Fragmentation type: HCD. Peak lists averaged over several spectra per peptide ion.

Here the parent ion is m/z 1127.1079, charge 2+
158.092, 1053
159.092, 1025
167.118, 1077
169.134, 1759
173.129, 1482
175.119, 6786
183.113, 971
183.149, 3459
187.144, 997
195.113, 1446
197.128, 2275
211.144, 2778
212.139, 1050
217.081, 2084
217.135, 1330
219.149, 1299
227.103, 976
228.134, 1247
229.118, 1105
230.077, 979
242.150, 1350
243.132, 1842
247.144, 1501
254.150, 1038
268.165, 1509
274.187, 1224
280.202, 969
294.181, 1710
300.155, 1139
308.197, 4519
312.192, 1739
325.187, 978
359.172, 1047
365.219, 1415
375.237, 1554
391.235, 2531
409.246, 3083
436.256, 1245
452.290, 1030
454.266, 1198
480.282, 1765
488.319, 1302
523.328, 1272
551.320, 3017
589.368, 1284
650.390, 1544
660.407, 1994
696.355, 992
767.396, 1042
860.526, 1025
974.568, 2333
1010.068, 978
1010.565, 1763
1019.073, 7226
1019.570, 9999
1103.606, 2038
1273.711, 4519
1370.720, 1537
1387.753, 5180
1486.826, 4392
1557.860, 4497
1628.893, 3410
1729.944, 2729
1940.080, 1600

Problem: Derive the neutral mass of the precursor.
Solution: Subtract 1.00728 from the m/z and multiply the result by 2: 2252.201 Da.

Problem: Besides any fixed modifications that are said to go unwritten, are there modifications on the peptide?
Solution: The answer is no.

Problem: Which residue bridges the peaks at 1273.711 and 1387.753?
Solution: The gap is 114.042, which matches asparagine (N), residue mass 114.043.

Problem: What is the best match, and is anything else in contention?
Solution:
1. SEPPLTAAVNGLENSIATLTVR	99%

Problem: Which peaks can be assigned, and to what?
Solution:
* 1019.570 = y(20)^2 13C
* 1019.073 = y(20)^2
* 175.119 = y(1)
* 1387.753 = y(13)
* 308.197 = int PPL
* 1273.711 = y(12)
* 1557.860 = y(15)
* 1486.826 = y(14)
* 183.149 = int PL-CO
* 1628.893 = y(16)
* 409.246 = int PPLT
* 551.320 = int PPLTAA
* 211.144 = int PL
* 1729.944 = y(17)
* 974.568 = y(9)
* 217.081 = b(2)
* 1103.606 = y(10)
* 660.407 = y(6)
* 243.132 = int LE
* 480.282 = int PPLTA
* 1010.565 = y(20)-NH3^2
* 312.192 = int PLT
* 294.181 = int PLT-H2O
* 1940.080 = y(19)
* 375.237 = y(3)
* 1370.720 = y(13)-NH3
* 195.113 = int PP
* 242.150 = int AAV
* 488.319 = y(4)
* 589.368 = y(5)
* 274.187 = y(2)
* 454.266 = int PLTAA
* 300.155 = int GLE
* 167.118 = int PP-CO
* 158.092 = y(1)-NH3
* 767.396 = b(8)
* 860.526 = y(8)
* 696.355 = b(7)
* 1010.068 = y(20)-H2O^2
* 227.103 = int EP